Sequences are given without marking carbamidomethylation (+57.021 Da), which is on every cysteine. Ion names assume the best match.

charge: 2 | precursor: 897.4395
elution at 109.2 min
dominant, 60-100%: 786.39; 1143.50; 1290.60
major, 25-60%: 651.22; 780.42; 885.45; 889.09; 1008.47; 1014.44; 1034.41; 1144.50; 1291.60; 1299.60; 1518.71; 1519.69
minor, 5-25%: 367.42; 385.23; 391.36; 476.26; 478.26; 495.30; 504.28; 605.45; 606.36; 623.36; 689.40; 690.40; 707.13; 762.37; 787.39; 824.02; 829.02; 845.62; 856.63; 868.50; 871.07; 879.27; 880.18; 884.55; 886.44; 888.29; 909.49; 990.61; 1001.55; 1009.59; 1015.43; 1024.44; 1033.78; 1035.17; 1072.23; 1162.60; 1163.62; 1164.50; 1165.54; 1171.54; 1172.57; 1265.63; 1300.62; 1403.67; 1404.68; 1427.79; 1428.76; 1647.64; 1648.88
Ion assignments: y4 at 495.30; y6 +YQ at 786.39; y7 +V at 885.45; y8 +E at 1014.44; y9 +E at 1143.50; y10 +F at 1290.60; y11 +I at 1403.67; y12 +D at 1518.71; y13++ +K at 824.02; b3 +FKD at 391.36; b4 +I at 504.28; b5 +F at 651.22; b6 +E at 780.42; b7 +E at 909.49; b8 +V at 1008.47; b9 +Y at 1171.54; b10 +Q at 1299.60; b11 +Q at 1427.79; b13 +GY at 1647.64; y4-NH3 at 478.26; y5-NH3 at 606.36; y7-NH3 at 868.50; b6-H2O at 762.37; b8-H2O at 990.61; a4 at 476.26; y5 or a5 at 623.36; precursor-H2O++ at 888.29; y6 iso1 at 787.39; y7 iso1 at 886.44; b8 iso1 at 1009.59; y8 iso1 at 1015.43; y9 iso1 at 1144.50; b9 iso1 at 1172.57; y10 iso1 at 1291.60; b10 iso1 at 1300.62; y11 iso1 at 1404.68; b11 iso1 at 1428.76; y12 iso1 at 1519.69
Proposed peptides:
- FKDIFEEVYQQGYK [99%]
Modifications: none; Theoretical neutral mass: 1792.8672 Da; Mass error: -1.5 ppm; Share of listed intensity explained: 77%; Bond coverage: 12 of 13; Precursor neutral mass: 1792.864 Da; Order not fixed by the main ion series: G12-Y13

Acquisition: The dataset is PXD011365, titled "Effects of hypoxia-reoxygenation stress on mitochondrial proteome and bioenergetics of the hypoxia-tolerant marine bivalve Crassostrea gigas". Source species: Magallana gigas. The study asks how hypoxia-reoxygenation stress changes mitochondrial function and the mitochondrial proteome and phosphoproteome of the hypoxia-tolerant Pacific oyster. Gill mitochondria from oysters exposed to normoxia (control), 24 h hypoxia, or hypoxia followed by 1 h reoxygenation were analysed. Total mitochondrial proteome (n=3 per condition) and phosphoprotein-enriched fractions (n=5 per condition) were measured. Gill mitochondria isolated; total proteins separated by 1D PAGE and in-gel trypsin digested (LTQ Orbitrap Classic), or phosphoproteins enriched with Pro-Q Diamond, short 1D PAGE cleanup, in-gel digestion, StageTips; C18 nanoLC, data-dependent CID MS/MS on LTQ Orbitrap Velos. Experimental condition: material: gill mitochondria; extract: phosphoprotein-enriched mitochondrial proteins. Protease: trypsin. MS/MS fragmentation: CID. The fragment scans are low resolution (about ±0.5 m/z).